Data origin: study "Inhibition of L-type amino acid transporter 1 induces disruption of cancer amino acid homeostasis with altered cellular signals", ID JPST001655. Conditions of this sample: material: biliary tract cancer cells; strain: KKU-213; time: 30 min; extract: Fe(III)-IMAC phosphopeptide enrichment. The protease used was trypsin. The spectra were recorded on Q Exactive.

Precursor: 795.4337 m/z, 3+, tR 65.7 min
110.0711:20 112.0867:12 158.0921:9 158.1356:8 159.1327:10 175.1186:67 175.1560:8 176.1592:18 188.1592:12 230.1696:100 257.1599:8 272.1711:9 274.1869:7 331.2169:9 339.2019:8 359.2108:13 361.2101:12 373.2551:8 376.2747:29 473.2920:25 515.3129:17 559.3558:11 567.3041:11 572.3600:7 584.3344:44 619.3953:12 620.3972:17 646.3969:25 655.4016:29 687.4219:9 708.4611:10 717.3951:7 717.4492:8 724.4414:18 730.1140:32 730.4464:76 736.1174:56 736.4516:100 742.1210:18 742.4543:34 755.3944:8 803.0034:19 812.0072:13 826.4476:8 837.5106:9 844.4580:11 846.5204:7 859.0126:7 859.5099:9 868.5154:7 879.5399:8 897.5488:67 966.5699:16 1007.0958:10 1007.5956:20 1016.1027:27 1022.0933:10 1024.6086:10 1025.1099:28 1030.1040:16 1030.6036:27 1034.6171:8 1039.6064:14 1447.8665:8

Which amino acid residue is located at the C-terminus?
Arginine, symbol R.

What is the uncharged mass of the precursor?
Mass (neutral) 2383.279 Da, computed as (m/z − 1.00728) × 3.

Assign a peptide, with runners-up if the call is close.
(+229.16)-ERS(+79.97)PALK(+229.16)S(+79.97)PLQSVVVR - confident

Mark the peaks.
R-NH3 immonium 112.0867
y1-NH3 158.0921
y1 175.1186
cleaved tag 230.1696
y2-NH3 257.1599
y2 274.1869
a1 331.2169
int. PLQ 339.2019
b1 359.2108
y3 373.2551
b2 515.3129
y5 559.3558
b3-H3PO4 584.3344
y13-H3PO4 2+ 803.0034
y8-H2O 879.5399
y8 897.5488
y9-H3PO4 966.5699

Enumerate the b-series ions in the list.
b1 and b2.

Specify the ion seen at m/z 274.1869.
The m/z 274.1869 peak is y2, meaning the last 2 residues (VR), charge 1+.

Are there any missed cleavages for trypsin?
Count: 2. Location: after R2 and K7.

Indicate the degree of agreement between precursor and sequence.
The computed m/z is 795.4338; the error is therefore -0.1 ppm.